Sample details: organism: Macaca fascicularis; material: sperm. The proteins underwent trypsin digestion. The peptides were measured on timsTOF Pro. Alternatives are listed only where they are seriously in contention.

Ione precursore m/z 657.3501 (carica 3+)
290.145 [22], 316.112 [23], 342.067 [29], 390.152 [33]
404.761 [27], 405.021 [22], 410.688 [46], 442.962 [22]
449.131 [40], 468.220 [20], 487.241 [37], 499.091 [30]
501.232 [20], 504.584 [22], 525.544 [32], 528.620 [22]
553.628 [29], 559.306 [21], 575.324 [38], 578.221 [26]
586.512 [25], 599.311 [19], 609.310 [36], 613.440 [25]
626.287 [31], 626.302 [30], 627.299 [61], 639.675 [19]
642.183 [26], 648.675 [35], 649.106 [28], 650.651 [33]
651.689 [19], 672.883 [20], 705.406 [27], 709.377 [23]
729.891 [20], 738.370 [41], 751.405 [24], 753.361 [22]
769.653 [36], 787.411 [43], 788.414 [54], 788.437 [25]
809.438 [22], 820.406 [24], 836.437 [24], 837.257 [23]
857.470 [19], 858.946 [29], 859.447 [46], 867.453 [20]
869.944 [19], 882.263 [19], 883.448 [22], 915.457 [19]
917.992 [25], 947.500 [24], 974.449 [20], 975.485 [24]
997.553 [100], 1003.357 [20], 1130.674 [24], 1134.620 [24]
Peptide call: HVQFNPIHPIIIVGDDR (30%); or something else (70%)
Labelled peaks:
997.55  y9
859.45  y15-NH3++ isotope
626.30  b5
858.95  y15-NH3++
705.41  b12++
836.44  b7
1134.62  y10
290.15  y2
559.31  y10-NH3++
672.88  y12++